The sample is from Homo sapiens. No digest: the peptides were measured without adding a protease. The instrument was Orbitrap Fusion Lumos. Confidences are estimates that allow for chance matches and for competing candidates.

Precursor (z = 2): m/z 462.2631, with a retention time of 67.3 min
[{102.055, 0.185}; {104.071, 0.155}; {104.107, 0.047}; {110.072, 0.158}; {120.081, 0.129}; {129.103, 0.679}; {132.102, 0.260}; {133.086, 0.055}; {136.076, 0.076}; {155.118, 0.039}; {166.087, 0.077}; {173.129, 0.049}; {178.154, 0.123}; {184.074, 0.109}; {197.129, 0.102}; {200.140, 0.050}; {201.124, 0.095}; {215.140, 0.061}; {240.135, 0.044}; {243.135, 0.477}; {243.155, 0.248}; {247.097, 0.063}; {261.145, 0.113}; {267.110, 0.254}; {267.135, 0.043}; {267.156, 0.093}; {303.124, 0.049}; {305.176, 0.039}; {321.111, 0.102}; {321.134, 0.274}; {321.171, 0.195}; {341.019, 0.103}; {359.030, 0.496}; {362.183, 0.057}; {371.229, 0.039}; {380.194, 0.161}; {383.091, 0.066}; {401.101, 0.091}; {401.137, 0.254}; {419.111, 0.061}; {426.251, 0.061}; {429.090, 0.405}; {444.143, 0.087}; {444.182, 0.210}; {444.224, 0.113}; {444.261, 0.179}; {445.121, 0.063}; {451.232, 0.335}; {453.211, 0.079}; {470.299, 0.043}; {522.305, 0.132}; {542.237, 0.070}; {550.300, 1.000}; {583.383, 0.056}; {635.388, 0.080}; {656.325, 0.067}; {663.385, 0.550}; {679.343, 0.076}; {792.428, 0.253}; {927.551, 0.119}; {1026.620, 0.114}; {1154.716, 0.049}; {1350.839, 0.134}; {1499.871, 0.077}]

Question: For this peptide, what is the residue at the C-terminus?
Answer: L/I = leucine or isoleucine.

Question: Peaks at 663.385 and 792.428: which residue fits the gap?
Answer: Here the gap is 129.043, a match for glutamate (E) with its residue mass of 129.043.

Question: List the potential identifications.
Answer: HEIAVLEL - 0.99

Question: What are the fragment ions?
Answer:
- 102.055: imm E
- 110.072: imm H
- 132.102: y1+
- 243.135: y2-H2O+
- 261.145: y2+
- 267.110: b2+
- 362.183: b3-H2O+
- 380.194: b3+
- 451.232: b4+
- 522.305: a5+
- 550.300: b5+
- 635.388: a6+
- 663.385: b6+
- 792.428: b7+

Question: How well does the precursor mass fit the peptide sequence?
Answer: The theoretical value, m/z 462.2635, yields a relative error of -0.8 ppm.

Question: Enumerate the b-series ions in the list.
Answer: b2, b3, b4, b5, b6 and b7.

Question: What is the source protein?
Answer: Serine/threonine-protein kinase 17A (STK17A, Q9UEE5), residues 107 to 114 (not unique: other genes encoding it, 1).

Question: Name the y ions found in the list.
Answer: y1 and y2.